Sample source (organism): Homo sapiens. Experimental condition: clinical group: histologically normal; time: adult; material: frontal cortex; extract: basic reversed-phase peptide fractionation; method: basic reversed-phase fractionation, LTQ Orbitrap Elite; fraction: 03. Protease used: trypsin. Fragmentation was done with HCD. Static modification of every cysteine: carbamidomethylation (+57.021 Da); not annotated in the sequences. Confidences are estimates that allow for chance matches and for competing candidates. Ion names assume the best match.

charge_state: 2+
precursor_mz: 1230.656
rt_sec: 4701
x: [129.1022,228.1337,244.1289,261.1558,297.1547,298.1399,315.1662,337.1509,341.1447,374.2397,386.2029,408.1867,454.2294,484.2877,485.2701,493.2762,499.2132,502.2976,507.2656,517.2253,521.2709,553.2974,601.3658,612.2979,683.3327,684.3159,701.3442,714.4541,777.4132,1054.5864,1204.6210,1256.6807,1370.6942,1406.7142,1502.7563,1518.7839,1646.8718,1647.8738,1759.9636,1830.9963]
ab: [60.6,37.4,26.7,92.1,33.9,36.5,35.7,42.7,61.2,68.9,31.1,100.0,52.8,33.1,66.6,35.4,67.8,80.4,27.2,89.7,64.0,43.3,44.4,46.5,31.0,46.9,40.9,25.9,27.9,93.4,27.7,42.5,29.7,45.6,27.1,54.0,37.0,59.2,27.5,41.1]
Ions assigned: 261.1558 -> y2; 374.2397 -> y3; 502.2976 -> y4; 601.3658 -> y5; 714.4541 -> y6; 1054.5864 -> y9; 1256.6807 -> y11; 1518.7839 -> y13; 1646.8718 -> y14; 1759.9636 -> y15; 1830.9963 -> y16; 517.2253 -> b5; 701.3442 -> b7; 1204.6210 -> b11; 1406.7142 -> b13; 129.1022 -> y1-H2O; 244.1289 -> y2-NH3; 484.2877 -> y4-H2O; 485.2701 -> y4-NH3; 298.1399 -> b3-H2O; 499.2132 -> b5-H2O; 612.2979 -> b6-H2O; 683.3327 -> b7-H2O; 684.3159 -> b7-NH3; 228.1337 -> int(LN); 297.1547 -> int(SLN-H2O); 315.1662 -> int(SLN); 341.1447 -> int(PNE); 386.2029 -> int(NSIA); 454.2294 -> int(PNEL); 553.2974 -> int(PNELV); 1647.8738 -> y14 iso1
Proposed peptides:
1. DSLNSIALKFDTTPNELVQLNK (0.99)
Calculated monoisotopic mass: 2459.2908 Da
Explained intensity: 82%
Backbone bonds with an ion: 12 of 21
Measured neutral mass: 2459.297 Da
Residues whose order the peaks leave open: D1-S5, F10-D11, P14-E16, N21-K22